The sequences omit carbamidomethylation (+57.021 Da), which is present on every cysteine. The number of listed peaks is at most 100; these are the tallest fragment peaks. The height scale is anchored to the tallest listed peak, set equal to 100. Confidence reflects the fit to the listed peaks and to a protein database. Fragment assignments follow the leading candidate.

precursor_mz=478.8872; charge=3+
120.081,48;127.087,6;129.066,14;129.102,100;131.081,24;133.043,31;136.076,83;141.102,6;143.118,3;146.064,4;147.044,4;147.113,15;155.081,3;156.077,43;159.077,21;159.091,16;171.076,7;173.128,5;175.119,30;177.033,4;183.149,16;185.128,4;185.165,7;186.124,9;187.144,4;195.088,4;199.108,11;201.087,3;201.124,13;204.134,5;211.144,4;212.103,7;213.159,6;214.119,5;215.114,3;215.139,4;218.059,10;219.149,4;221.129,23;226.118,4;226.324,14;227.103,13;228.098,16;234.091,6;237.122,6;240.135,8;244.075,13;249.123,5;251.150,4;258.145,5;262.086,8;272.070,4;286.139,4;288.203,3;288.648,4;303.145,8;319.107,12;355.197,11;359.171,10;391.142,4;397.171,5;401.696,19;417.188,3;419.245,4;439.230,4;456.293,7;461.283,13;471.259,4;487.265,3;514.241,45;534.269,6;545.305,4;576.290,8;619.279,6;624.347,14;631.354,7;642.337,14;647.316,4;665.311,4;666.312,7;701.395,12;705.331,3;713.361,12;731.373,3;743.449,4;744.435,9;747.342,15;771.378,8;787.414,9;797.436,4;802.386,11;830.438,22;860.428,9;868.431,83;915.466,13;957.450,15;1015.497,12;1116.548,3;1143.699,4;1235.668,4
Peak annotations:
156.08  y1 +H
303.15  y2 +F
417.19  y3 +N
514.24  y4 +P
642.34  y5 +K
771.38  y6 +E
868.43  y7 +P
1015.50  y8 +F
1116.55  y9 +T
159.08  b2 +TG
319.11  b3 +C
131.08  a2
355.20  int(PEK)
359.17  int(PNF)
487.27  int(KPNF)
713.36  int(PEKPNF)
120.08  immonium F
133.04  immonium C(cam)
Sequence: TGCTFPEKPNFH, probability 99%
Mods: only the fixed ones | Molecular formula: C64H91N17O19S | Calculated monoisotopic mass: 1433.6398 Da | Error: -0.0 ppm | Bonds covered: 10 of 11 | Protein's organism: Rattus norvegicus | Measured neutral mass: 1433.640 Da | Order taken from the database: T1-G2
Looks chimeric with: YQDLGAYYSARK, 3+, precursor 478.91. Ions: y1 147.11, y4 461.28, y5 624.35, y6 787.41, y8 915.47

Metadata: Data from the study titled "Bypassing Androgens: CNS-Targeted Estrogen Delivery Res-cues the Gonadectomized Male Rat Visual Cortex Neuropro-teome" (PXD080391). The sample material stems from Rattus norvegicus. Experimental condition: strain: Brown Norway; material: visual cortex; treatment: orchiectomy. The digesting enzyme was trypsin. Tandem mass spectra were obtained on Orbitrap Exploris 480.